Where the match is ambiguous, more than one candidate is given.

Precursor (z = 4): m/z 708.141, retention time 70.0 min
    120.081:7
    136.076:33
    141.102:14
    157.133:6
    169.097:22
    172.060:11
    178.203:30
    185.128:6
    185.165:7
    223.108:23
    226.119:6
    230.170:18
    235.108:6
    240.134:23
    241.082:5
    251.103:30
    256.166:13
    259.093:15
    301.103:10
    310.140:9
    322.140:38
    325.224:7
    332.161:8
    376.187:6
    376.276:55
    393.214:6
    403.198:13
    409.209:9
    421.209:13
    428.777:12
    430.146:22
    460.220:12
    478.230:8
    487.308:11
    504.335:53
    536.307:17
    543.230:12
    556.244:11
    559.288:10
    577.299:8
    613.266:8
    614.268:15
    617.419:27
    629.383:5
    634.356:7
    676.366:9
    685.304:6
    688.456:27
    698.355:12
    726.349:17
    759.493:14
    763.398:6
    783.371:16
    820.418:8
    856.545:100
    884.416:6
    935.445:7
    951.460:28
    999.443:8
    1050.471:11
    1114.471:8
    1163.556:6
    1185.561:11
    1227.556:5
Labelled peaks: imm Y at 136.076 | internal PA-CO at 141.102 | internal AI-CO at 157.133 | internal PA at 169.097 | internal AI at 185.128 | a2 at 223.108 | internal GPA at 226.119 | whole tag at 230.170 | internal YA at 235.108 | internal PAA at 240.134 | b2 at 251.103 | internal VVG at 256.166 | internal PPD at 310.140 | b3 at 322.140 | internal PAY at 332.161 | y1 at 376.276 | a4 at 393.214 | b4-H2O at 403.198 | internal VPPD at 409.209 | b4 at 421.209 | y6^2 at 428.777 | y2-NH3 at 487.308 | y2 at 504.335 | internal PPDVM(+15.99) at 556.244 | b6-H2O at 559.288 | b6 at 577.299 | internal PPDVM(+15.99)G at 613.266 | y3 at 617.419 | b7 at 676.366 | y4 at 688.456 | y5 at 759.493 | y6 at 856.545
Best candidate: SYAVVGVPPDVM(+15.99)GIGPAYAIPAALQK(+229.16)
Confidence: 0.80
Precursor neutral mass: 2828.535 Da

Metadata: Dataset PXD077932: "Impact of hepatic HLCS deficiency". This one is from Mus musculus. Recorded for this sample: run type: fraction series; material: liver; genotype: Hlcs floxed; time: 24 h fasted; tmt mix: eGFP-injected control and iCre-injected Hlcs liver knockout; fraction: 6. The protein sample was treated with trypsin for digestion. MS instrument: Orbitrap Fusion Lumos | fragmentation: HCD.